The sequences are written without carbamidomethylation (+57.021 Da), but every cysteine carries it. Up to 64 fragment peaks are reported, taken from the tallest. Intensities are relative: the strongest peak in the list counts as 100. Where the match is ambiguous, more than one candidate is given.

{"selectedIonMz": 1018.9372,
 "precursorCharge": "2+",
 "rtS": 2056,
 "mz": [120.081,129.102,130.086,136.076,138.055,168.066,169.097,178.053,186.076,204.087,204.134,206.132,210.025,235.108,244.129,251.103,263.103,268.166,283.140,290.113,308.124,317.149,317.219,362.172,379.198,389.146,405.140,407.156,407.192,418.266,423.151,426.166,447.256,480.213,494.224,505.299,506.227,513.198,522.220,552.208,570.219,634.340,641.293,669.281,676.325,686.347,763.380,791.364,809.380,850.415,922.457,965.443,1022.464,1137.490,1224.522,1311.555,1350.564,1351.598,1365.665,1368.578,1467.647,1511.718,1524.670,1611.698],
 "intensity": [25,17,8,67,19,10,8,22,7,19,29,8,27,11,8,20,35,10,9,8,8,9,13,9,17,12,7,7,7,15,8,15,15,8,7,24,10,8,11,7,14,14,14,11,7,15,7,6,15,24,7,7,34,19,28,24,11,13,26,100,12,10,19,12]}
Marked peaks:
m/z 204.134: y2
m/z 317.219: y3
m/z 418.266: y4
m/z 505.299: y5
m/z 634.340: y6
m/z 763.380: y7
m/z 850.415: y8
m/z 965.443: y9
m/z 1022.464: y10
m/z 1137.490: y11
m/z 1224.522: y12
m/z 1311.555: y13
m/z 1368.578: y14
m/z 1467.647: y15
m/z 1524.670: y16
m/z 1611.698: y17
m/z 263.103: b2
m/z 426.166: b3
m/z 513.198: b4
m/z 570.219: b5
m/z 129.102: y1-H2O
m/z 130.086: y1-NH3
m/z 1350.564: y14-H2O
m/z 552.208: b5-H2O
m/z 235.108: a2
m/z 244.129: internal SGV
m/z 251.103: internal YS
m/z 290.113: internal YSG-H2O
m/z 308.124: internal YSG
m/z 407.192: internal YSGV
m/z 423.151: internal DYSG
m/z 120.081: imm(F)
m/z 136.076: imm(Y)
Matches:
* FDYSGVGSSDGN[Deamidated]SEESTLGK [0.99]
Calculated monoisotopic mass: 2035.8494 Da
Matched intensity: 64%
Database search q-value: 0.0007
Species: Homo sapiens
Precursor neutral mass: 2035.860 Da
Stretches of unproven order: F1-D2, G19-K20

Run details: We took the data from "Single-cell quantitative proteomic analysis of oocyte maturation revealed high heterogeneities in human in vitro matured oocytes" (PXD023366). Sampled organism(s): Homo sapiens. Sample conditions: material: oocyte (single cell); time: metaphase II; treatment: in vivo maturation. The protease here was trypsin. The peptide ions were fragmented by HCD; the mass spectrometer was Q Exactive HF.